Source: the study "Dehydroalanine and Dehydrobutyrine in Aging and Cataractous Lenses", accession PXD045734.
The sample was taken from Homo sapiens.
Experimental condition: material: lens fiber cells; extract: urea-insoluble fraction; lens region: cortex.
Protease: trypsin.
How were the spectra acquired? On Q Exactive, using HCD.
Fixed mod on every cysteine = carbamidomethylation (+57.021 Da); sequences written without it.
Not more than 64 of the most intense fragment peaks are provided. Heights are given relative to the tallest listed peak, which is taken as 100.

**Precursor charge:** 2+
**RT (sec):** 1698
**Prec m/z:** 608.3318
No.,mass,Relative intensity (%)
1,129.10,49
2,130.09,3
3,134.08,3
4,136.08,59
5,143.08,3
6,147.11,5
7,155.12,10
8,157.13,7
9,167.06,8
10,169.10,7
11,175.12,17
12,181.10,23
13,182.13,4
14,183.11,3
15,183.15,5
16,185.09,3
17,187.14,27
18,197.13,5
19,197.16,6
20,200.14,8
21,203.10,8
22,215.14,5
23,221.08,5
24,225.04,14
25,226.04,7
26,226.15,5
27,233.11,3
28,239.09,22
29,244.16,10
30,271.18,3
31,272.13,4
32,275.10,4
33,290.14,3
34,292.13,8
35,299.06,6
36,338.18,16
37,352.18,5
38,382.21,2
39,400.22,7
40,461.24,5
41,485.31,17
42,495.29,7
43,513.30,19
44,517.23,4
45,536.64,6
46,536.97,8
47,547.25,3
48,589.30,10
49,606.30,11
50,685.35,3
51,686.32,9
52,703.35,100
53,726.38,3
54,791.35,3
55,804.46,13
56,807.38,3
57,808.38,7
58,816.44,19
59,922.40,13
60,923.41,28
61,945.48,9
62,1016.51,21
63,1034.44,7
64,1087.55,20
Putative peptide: KAAELPPGNYR (0.99)
PTMs: none | Monoisotopic mass: 1214.6408 Da | Mass error: +6.8 ppm | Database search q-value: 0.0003 | Protein match: Beta-crystallin B1 (CRYBB1, P53674) | Protein positions: 50-60 | Taxon: Homo sapiens | Neutral mass: 1214.649 Da | Termini: one end was not made by the enzyme
Marked peaks:
imm(Y)	136.08
internal-AA	143.08
y1	175.12
b2-H2O	182.13
b2-NH3	183.11
b2	200.14
b3	271.18
internal-AAE	272.13
y2	338.18
y6²⁺	352.18
b4-H2O	382.21
b4	400.22
a5	485.31
b5-H2O	495.29
b5	513.30
y5	606.30
y6-NH3	686.32
y6	703.35
y7	816.44
y8	945.48
y9	1016.51
y10	1087.55